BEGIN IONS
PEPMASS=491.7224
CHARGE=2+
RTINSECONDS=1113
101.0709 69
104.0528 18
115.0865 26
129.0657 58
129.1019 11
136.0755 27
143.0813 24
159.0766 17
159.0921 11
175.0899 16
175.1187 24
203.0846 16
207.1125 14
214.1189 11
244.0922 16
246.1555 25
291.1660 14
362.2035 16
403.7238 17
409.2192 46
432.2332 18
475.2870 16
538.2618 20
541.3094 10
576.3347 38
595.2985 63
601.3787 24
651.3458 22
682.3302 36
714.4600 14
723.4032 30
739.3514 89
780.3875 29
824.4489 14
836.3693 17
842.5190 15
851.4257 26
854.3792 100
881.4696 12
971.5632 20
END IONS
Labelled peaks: {"175.1187": "y1", "246.1555": "y2", "409.2192": "y3", "595.2985": "y4", "682.3302": "y5", "739.3514": "y6", "854.3792": "y7", "129.0657": "b2", "244.0922": "b3", "836.3693": "y7-H2O", "101.0709": "a2", "136.0755": "immonium Y", "159.0921": "immonium W"}
Plausible peptides:
1) GADGSWYAR: very high
Explained intensity: 53%
Backbone bonds with an ion: 7 of 8
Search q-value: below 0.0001
From protein: DUF4340 domain-containing protein (Amuc_0006, B2UL64)
Location: 481-489
Organism: Akkermansia muciniphila
Neutral mass: 981.430 Da
Order not shown by the fragments: G1-A2
Probably mixed in: TGTFTLASGK (2+), giving b2 159.0766, y3 291.1660, y4 362.2035, y5 475.2870, y6 576.3347, y7 723.4032, y8 824.4489, y9 881.4696

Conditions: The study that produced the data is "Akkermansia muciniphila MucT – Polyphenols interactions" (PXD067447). The sample was obtained from Akkermansia muciniphila ATCC BAA-835. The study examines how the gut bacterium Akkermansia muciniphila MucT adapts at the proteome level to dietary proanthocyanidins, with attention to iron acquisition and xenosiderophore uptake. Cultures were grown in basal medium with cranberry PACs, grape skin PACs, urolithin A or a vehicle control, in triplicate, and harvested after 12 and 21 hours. Sample conditions: strain: MucT (ATCC BAA-835); material: cells; medium: basal medium; treatment: vehicle control; time: 12 h. The proteins had been digested by trypsin. How were the spectra acquired? On Orbitrap Exploris 480, using HCD.